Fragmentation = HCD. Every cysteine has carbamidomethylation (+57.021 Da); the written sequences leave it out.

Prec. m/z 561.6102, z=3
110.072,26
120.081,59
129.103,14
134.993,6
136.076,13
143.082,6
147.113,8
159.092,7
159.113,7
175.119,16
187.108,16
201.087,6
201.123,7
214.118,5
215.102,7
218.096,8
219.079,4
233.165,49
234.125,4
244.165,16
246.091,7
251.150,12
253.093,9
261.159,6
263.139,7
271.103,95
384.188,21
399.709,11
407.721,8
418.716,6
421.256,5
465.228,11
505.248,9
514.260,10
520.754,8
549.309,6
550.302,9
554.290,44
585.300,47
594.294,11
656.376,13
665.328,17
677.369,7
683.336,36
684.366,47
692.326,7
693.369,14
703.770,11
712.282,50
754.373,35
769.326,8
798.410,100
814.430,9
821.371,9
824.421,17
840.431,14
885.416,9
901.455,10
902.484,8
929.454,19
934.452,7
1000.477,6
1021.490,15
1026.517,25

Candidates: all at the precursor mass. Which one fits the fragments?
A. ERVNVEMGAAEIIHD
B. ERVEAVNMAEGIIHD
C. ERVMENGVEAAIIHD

(B)

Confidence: 99%
Peak annotations:
ion	m/z
y2	271.103
y3	384.188
y5	554.290
y6	683.336
y7	754.373
y8	885.416
b4	514.260
b5	585.300
b6	684.366
b7	798.410
b7²⁺	399.709
b8	929.454
b8²⁺	465.228
b9	1000.477
y2-H2O	253.093
y6-H2O	665.328
a6	656.376
a8	901.455
int EA	201.087
int VN	214.118
int NM-CO	218.096
int NM	246.091
int IH	251.150
int GIIH	421.256
immonium H	110.072